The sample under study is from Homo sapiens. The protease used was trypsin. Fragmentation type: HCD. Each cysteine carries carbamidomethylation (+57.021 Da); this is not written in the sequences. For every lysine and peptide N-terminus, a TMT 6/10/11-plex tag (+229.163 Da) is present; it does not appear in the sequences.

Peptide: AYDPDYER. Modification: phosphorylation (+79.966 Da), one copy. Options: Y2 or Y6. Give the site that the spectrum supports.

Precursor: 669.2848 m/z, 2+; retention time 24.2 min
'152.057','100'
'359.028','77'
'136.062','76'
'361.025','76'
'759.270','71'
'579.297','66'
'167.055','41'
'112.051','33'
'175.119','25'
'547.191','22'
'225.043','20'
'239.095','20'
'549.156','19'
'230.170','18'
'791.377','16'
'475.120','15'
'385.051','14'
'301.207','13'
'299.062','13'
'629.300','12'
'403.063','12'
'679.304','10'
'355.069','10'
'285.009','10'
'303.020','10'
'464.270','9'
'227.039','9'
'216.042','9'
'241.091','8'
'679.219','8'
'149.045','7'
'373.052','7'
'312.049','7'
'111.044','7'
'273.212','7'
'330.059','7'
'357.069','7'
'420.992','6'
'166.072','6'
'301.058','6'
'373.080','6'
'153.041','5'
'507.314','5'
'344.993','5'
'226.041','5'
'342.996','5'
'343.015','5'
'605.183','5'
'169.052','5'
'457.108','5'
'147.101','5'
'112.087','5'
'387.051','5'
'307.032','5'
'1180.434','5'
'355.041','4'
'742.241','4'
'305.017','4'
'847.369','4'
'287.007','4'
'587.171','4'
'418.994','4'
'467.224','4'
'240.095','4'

Agreement with y3 at 547.191, b3 at 579.297 and y5 at 759.270 is found for Y6 but not for Y2. The site is Y6, that is, AYDPDY(+79.97)ER.

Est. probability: 99%
Peaks accounted for: 175.119 (y1), 547.191 (y3), 759.270 (y5), 301.207 (b1), 464.270 (b2), 579.297 (b3), 791.377 (b5), 742.241 (y5-NH3), 273.212 (a1), 112.087 (immonium R-NH3), 216.042 (immonium Y(ph)), 230.170 (tag ion)